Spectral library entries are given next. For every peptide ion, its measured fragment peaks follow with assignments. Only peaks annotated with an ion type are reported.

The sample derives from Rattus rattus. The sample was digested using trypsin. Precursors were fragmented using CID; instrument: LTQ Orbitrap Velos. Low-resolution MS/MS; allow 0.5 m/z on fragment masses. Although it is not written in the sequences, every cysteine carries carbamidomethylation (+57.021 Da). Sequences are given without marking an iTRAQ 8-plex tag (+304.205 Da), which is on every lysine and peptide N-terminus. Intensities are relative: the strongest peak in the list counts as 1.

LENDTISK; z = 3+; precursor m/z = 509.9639
990.58 = 0.05 b6+
878.58 = 0.05 b5+ iso1
877.54 = 0.20 b5+
867.41 = 0.02 y5+
860.52 = 0.09 b5-H2O+ iso1
859.55 = 0.28 b5-H2O+
776.43 = 0.03 b4+
651.51 = 0.08 y3+
548.38 = 0.02 b2+ iso1
547.37 = 0.06 b2+
538.36 = 1.00 y2+
452.36 = 0.03 y1+ iso1
451.36 = 0.22 y1+
439.37 = 0.20 b5++
430.43 = 0.20 b5-H2O++
418.40 = 0.06 b1+
326.35 = 0.03 y3++
269.73 = 0.06 y2++
Confidence: 99%

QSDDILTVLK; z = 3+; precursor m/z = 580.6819
1176.76 = 0.03 b8+
1077.61 = 0.03 b7+
1060.69 = 0.10 b7-H2O+ iso1
1059.62 = 0.26 b7-H2O+
977.56 = 0.03 b6+ iso1
976.60 = 0.08 b6+
864.52 = 0.08 b5+ iso1
863.50 = 0.27 b5+
765.53 = 0.03 y4+ iso1
764.58 = 0.10 y4+
751.48 = 0.03 b4+ iso1
750.45 = 0.12 b4+
663.54 = 0.11 y3+
645.55 = 0.38 b9++ or y3-H2O+
636.58 = 0.03 b9-H2O++
589.00 = 0.15 b8++
546.39 = 0.05 y2-H2O+
539.42 = 0.19 b7++
530.34 = 0.65 b7-H2O++
488.82 = 0.07 b6++
452.36 = 0.10 y1+ iso1
451.39 = 1.00 y1+
433.34 = 0.12 b1+
432.42 = 0.07 b5++
Confidence: 99%